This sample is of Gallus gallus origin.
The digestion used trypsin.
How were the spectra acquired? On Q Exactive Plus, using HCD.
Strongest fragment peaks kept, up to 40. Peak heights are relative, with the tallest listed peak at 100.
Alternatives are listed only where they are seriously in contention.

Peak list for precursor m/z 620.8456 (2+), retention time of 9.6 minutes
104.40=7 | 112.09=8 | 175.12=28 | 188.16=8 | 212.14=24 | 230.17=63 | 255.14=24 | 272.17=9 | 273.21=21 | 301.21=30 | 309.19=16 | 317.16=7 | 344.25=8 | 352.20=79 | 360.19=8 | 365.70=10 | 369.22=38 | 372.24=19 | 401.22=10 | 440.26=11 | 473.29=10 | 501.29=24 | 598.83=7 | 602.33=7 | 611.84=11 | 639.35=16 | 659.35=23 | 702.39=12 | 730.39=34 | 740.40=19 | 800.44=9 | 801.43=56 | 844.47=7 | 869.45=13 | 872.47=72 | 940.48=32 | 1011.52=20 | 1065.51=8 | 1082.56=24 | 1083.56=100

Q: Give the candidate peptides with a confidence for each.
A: (+229.16)-AAETGAAAPPR 0.99

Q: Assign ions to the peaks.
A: [(352.20, "y3-NH3"), (872.47, "b8"), (230.17, "tag ion"), (801.43, "b7"), (369.22, "y3"), (730.39, "b6"), (940.48, "y10"), (301.21, "b1"), (175.12, "y1"), (501.29, "b3"), (255.14, "y2-NH3"), (659.35, "b5"), (273.21, "a1"), (740.40, "y8"), (372.24, "b2"), (639.35, "y7"), (869.45, "y9"), (702.39, "a6"), (611.84, "prec-H2O++"), (440.26, "y4"), (473.29, "a3"), (272.17, "y2"), (344.25, "a2"), (112.09, "immonium R-NH3"), (844.47, "a8")]

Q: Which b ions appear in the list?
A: b1, b2, b3, b5, b6, b7 and b8.

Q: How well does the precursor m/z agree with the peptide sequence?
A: That is an error of -0.6 ppm, since the calculated m/z is 620.8460.

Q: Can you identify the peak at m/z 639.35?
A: Assignment for m/z 639.35: y7, i.e. the last 7 residues (GAAAPPR), charge 1+.

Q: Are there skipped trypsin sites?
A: No.